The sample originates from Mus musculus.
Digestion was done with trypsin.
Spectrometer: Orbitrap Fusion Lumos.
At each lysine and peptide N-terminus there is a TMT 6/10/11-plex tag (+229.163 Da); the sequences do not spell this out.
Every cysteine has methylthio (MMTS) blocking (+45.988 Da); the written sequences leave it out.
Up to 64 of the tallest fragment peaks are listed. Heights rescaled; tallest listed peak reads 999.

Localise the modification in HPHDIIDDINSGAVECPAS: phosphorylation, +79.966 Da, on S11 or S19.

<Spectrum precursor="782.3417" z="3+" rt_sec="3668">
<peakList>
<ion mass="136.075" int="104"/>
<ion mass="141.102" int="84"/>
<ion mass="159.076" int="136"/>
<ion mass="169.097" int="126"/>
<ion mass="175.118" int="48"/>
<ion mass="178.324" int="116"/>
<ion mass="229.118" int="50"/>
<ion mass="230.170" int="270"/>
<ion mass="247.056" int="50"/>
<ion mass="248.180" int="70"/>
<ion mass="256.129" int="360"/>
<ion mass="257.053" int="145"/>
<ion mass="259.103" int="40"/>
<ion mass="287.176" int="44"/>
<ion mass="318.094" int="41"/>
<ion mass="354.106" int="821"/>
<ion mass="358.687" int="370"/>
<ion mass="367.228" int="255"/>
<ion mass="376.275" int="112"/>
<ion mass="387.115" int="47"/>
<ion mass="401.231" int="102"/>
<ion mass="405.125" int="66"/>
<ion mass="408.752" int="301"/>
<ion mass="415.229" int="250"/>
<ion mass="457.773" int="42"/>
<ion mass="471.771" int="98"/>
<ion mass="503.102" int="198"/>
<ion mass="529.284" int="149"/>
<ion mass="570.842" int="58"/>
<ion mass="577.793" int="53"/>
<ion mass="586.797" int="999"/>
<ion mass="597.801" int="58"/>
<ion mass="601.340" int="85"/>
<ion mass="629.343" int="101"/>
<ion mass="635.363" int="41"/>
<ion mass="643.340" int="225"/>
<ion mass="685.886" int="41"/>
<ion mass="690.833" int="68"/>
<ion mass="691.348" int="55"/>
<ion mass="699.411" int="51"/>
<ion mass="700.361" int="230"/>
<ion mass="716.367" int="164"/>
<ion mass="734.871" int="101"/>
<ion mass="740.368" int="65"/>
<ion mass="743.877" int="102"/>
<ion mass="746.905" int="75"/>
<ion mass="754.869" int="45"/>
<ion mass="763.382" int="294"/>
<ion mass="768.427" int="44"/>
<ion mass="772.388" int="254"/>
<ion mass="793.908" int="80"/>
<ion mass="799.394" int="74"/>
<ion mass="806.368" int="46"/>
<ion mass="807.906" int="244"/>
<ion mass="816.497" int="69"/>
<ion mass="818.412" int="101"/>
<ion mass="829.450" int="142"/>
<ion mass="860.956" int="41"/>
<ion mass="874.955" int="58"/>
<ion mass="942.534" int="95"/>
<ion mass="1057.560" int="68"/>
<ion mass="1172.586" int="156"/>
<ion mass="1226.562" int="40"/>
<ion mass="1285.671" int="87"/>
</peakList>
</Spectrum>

Ion(s) y3 at 354.106, b12²⁺ at 772.388 and b13²⁺ at 807.906: match for S19, no match for S11. The site of modification is S19; the peptide is HPHDIIDDINSGAVECPAS(ph).

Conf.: 0.99
Peak annotations:
* 586.797 = b8²⁺
* 354.106 = y3
* 358.687 = b4²⁺
* 256.129 = y3-H3PO4
* 763.382 = b12-H2O²⁺
* 230.170 = whole tag
* 367.228 = b1
* 772.388 = b12²⁺
* 415.229 = b5²⁺
* 807.906 = b13²⁺
* 700.361 = b10²⁺
* 643.340 = b9²⁺
* 503.102 = y4
* 716.367 = b4
* 1172.586 = b8
* 529.284 = b7²⁺
* 257.053 = y2
* 829.450 = b5
* 159.076 = y2-H3PO4
* 169.097 = PA internal
* 743.877 = b11²⁺
* 734.871 = b11-H2O²⁺
* 471.771 = b6²⁺
* 942.534 = b6
* 1285.671 = b9
* 601.340 = b3
* 141.102 = PA-CO internal
* 799.394 = b13-NH3²⁺
* 1057.560 = b7
* 405.125 = y4-H3PO4
* 577.793 = b8-H2O²⁺
* 247.056 = CP internal
* 229.118 = DI internal
* 318.094 = CPA internal
* 259.103 = NSG internal